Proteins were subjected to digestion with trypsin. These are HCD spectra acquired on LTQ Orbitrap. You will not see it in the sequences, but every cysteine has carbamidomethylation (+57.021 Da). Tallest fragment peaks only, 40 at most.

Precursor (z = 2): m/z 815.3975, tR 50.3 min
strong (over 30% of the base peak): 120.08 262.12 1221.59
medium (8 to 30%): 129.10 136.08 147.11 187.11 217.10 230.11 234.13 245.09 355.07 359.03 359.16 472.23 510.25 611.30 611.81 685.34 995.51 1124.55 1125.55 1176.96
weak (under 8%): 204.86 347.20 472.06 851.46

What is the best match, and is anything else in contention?
FNFPEGSVELYAEK (0.99)

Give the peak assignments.
immonium F 120.08, y1-18 129.10, immonium Y 136.08, y1 147.11, SV internal 187.11, a2 234.13, b2-17 245.09, b2 262.12, y3 347.20, y4 510.25, y11^2 611.30, y7 851.46, y9 995.51, y10 1124.55, y11 1221.59

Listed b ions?
b2.

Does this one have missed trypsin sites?
No site was missed.

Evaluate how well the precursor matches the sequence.
The calculated m/z is 815.3934, so the error is +5.0 ppm.

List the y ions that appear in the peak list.
y1, y3, y4, y7, y9, y10 and y11.